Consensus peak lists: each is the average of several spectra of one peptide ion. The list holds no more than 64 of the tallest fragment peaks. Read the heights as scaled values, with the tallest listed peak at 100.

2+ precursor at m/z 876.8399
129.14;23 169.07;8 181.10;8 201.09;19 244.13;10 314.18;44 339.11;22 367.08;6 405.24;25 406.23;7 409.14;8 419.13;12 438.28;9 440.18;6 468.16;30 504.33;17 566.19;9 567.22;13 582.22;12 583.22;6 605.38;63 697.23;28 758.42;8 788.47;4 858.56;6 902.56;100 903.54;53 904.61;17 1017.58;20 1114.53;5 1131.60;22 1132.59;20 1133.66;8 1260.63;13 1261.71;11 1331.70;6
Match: S(ph)S(ph)SAENDPTVTVTER
Certainty: weak, 45%
Other contenders: S(ph)SS(ph)AENDPTVTVTER (very weak, 30%); SS(ph)S(ph)AENDPTVTVTER (very weak, 20%)
The peaks do not settle the modification site.
Ions assigned, taking the likeliest candidate:
129.14;23[?] 169.07;8[?] 181.10;8[?] 201.09;19[?] 244.13;10[?] 314.18;44[?] 339.11;22[?] 367.08;6[?] 405.24;25[y3] 406.23;7[y3 13C] 409.14;8[?] 419.13;12[?] 438.28;9[?] 440.18;6[?] 468.16;30[?] 504.33;17[y4] 566.19;9[y10^2] 567.22;13[?] 582.22;12[?] 583.22;6[?] 605.38;63[y5] 697.23;28[?] 758.42;8[?] 788.47;4[y7-NH3] 858.56;6[?] 902.56;100[y8] 903.54;53[y8 13C] 904.61;17[?] 1017.58;20[y9] 1114.53;5[y10-NH3] 1131.60;22[y10] 1132.59;20[y10 13C] 1133.66;8[?] 1260.63;13[y11] 1261.71;11[y11 13C] 1331.70;6[y12]

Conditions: The origin of the sample is Zea mays. Precursors were fragmented using HCD. Low-resolution MS/MS; allow 0.5 m/z on fragment masses.